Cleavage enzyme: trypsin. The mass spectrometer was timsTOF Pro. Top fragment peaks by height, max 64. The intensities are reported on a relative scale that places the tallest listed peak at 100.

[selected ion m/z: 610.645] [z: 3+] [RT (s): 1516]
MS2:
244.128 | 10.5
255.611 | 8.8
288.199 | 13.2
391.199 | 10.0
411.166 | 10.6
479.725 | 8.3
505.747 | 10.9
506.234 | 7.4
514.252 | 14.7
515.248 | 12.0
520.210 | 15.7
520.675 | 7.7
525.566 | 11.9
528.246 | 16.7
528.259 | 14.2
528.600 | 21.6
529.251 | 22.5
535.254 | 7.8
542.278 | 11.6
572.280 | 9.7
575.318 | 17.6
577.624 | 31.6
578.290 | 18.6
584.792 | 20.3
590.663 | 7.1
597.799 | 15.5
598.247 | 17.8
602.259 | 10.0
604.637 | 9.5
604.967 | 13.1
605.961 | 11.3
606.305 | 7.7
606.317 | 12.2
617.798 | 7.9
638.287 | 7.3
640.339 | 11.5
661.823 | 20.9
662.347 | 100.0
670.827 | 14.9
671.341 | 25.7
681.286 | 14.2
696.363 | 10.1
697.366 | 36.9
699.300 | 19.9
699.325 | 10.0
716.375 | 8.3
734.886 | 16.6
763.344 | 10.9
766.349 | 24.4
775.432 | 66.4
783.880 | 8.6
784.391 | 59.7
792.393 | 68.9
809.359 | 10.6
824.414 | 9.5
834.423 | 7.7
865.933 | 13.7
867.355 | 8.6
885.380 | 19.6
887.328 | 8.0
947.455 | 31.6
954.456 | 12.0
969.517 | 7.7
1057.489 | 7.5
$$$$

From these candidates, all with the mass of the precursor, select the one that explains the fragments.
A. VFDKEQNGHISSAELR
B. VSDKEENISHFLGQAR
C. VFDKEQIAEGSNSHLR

VFDKEQNGHISSAELR, option A.

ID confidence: confident, 99%
Assignments:
y(6) 662.347
y(14)^2+ 792.393
y(7) 775.432
y(15)^3+ 577.624
y(14)^3+ 528.600
y(12)-H2O^2+ 661.823
b(10)^2+ 584.792
y(5) 575.318
b(9)^2+ 528.246
y(13)^2+ 734.886
y(11)-NH3^2+ 597.799
y(12)^2+ 670.827
y(15)^2+ 865.933
y(2) 288.199
precursor-NH3^3+ 604.967
y(10)^2+ 542.278
b(14)-NH3^2+ 763.344
int DK 244.128
int FDK 391.199
precursor-H2O^3+ 604.637
y(14)-NH3^2+ 783.880
y(9) 969.517
y(11)^2+ 606.305